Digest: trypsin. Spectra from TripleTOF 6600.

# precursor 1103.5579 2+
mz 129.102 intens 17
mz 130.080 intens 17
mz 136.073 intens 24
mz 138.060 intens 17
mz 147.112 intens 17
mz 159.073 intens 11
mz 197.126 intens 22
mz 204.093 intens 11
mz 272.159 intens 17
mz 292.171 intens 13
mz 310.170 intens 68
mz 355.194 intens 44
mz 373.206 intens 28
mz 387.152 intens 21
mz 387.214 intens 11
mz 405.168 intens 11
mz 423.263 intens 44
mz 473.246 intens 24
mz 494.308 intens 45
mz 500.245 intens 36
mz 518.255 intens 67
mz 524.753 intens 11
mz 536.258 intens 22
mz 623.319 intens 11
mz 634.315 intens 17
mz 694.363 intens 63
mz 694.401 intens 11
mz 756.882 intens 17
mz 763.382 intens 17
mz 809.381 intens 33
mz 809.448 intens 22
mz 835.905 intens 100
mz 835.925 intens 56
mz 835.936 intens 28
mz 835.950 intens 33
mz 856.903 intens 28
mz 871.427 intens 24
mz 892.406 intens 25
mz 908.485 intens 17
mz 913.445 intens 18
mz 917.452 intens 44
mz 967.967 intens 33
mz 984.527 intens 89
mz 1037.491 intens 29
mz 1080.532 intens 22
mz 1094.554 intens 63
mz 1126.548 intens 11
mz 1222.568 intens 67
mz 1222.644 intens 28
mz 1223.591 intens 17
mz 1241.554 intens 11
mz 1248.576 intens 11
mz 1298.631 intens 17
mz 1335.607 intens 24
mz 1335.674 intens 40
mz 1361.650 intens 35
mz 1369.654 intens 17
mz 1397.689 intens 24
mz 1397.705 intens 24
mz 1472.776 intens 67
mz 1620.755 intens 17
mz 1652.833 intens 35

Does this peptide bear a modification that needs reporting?
No, there is none to report.

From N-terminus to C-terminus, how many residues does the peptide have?
It contains 20 residues.

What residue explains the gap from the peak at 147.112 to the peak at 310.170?
Here the gap is 163.058, a match for tyrosine (Y) with its residue mass of 163.063.

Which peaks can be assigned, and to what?
147.11 [y1+ +K], 310.17 [y2+ +Y], 423.26 [y3+ +L], 694.36 [y6+ +AEA], 908.49 [y8+ +VD], 1335.67 [y12+], 835.93 [y15++ +PTH], 917.45 [y16++ +Y], 967.97 [y17++ +T], 272.16 [b3+ +GTL], 373.21 [b4+ +T], 871.43 [b8+], 984.53 [b9+ +I], 1298.63 [b12+ +NAE], 1397.71 [b13+ +V], 756.88 [b14++ +D], 856.90 [b16++ +AE], 129.10 [y1-H2O+], 1652.83 [y15-H2O+], 355.19 [b4-H2O+], 518.26 [b5-H2O+], 1080.53 [b10-H2O+], 1094.55 [prec-H2O++], 387.15 [DAEA internal], 136.07 [immonium Y]

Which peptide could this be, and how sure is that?
GTLTYPTHINAEVDAEALYK
How sure: very high, 99%